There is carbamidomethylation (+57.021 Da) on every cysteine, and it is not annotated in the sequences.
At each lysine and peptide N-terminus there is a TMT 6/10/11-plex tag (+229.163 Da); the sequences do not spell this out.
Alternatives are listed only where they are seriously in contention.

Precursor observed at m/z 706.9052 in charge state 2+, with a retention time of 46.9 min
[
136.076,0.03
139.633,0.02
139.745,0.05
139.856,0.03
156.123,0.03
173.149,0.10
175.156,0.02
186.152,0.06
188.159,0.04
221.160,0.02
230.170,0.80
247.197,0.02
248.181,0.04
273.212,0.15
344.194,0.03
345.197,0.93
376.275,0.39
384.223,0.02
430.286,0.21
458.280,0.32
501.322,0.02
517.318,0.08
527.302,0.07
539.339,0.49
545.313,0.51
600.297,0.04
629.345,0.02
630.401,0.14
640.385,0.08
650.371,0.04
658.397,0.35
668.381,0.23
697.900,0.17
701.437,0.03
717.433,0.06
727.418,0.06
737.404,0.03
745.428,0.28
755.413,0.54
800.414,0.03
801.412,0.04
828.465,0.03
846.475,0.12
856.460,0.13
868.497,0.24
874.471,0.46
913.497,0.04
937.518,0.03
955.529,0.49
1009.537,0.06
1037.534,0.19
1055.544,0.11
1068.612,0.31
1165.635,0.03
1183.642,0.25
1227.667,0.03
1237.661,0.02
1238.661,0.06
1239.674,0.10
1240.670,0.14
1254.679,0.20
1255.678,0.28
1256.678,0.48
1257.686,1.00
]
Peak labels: y1 +K = 376.275, y2 +Y = 539.339, y3 +E = 668.381, y4 +S = 755.413, y5 +L = 868.497, y6 +S = 955.529, y7 +I = 1068.612, b1 +D = 345.197, b2 +I = 458.280, b3 +S = 545.313, b4 +L = 658.397, b5 +S = 745.428, b6 +E = 874.471, b7 +Y = 1037.534, y3-H2O = 650.371, y4-H2O = 737.404, y6-H2O = 937.518, b3-H2O = 527.302, b4-H2O = 640.385, b5-H2O = 727.418, b6-H2O = 856.460, a2 = 430.286, a3 = 517.318, a4 = 630.401, a5 = 717.433, a6 = 846.475, a7 = 1009.537, prec-H2O^2+ = 697.900, immonium Y = 136.076, cleaved tag = 230.170
Leading candidate: DISLSEYK [secure]
Formula: C58[13C]8H107N11[15N]2O20
Theoretical neutral mass: 1411.7964 Da
Mass error: -0.4 ppm
Share of listed intensity explained: 69%
Bonds covered: 7 of 7
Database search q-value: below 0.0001
From protein: Peroxiredoxin-1 (Prdx1, P35700)
Residues: 28-35
Organism: Mus musculus
Order taken from the database: none

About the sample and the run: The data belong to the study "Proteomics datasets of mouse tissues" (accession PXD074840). The analysed material came from Mus musculus. Sample details: strain: C57BL/6N; sex: male and female mixed in TMT set. Enzyme: trypsin. Spectra from Orbitrap Exploris 240, fragmentation method HCD.